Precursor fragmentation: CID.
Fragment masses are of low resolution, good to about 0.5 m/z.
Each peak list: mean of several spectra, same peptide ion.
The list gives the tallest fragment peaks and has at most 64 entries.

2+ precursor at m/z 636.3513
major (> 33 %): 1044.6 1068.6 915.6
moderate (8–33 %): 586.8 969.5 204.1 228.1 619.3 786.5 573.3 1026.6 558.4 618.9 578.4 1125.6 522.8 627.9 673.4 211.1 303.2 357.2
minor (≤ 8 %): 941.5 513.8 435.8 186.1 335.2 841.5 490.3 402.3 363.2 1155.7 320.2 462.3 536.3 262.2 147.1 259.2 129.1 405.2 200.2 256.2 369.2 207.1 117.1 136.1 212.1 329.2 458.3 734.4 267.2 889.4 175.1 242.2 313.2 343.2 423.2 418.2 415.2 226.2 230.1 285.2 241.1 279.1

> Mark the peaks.
y1-H2O 129.1 | y1 147.1 | y2-H2O 186.1 | a2 200.2 | y2 204.1 | b2-NH3 211.1 | b2 228.1 | y3-H2O 285.2 | y3 303.2 | a3 329.2 | b3 357.2 | y4 402.3 | b7^2 435.8 | y9-H2O^2 513.8 | y9^2 522.8 | y5 558.4 | y10^2 586.8 | y6 673.4 | y7 786.5 | y8 915.6 | a8 941.5 | b8 969.5 | y9-H2O 1026.6 | y9 1044.6 | b9 1068.6 | b10 1125.6 | y10-NH3 1155.7

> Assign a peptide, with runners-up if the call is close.
- VQEEIDRVVGK (99%)

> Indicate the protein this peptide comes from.
Cytochrome P450 2C6 (Cyp2c6, P05178), residues 323 to 333.

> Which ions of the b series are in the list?
b2, b3, b7, b8, b9 and b10.